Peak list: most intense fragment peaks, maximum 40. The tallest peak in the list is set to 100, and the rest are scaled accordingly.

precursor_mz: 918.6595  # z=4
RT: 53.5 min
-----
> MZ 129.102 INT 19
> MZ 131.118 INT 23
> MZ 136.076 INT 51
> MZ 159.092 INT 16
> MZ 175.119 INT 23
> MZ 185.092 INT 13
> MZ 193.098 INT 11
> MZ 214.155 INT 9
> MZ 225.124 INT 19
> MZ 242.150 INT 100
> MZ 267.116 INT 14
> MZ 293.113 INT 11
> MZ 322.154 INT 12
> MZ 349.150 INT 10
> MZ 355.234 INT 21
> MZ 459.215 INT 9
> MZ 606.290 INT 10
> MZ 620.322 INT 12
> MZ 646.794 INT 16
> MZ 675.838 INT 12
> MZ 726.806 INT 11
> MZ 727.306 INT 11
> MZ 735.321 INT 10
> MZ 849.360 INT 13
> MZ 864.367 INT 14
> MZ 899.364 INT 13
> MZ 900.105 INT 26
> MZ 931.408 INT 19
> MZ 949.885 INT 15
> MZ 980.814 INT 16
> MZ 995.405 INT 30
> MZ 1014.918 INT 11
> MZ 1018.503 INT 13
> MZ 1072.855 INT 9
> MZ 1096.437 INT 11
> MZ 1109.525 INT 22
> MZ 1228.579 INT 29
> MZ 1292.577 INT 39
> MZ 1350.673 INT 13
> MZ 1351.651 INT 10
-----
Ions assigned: 136.076: imm(Y); 175.119: y1; 185.092: internal PS; 214.155: a2; 225.124: b2-NH3; 242.150: b2; 293.113: internal YE; 322.154: y2; 355.234: b3; 459.215: y3; 606.290: y4; 646.794: y10++; 675.838: b12++; 726.806: y11++; 727.306: y11++ iso1; 735.321: y5; 864.367: y6; 899.364: y14++; 931.408: y7-CH4SO; 949.885: y15++; 995.405: y7; 1228.579: y10-CH4SO; 1292.577: y10; 1350.673: b12
Sequence: IQIFEKGDFSGQMYETTEDC(+57.02)PSIMEQ(+0.98)FHM(+15.99)R
Match probability: 0.85
Calculated mass: 3670.5724 Da | Error: +9.9 ppm | Share of listed intensity explained: 68% | Bond coverage: 14 of 29 | Precursor neutral mass: 3670.609 Da | Order not shown by the fragments: I1-Q2, F4-Q12, M13-E15, T17-D19, P21-I23

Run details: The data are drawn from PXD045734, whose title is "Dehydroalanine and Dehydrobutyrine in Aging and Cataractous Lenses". The sample was taken from Homo sapiens. Sample details: material: lens fiber cells; extract: urea-insoluble fraction; lens region: inner nucleus. Proteins were proteolysed with trypsin. Peptides were fragmented with HCD and the spectra were recorded on Q Exactive.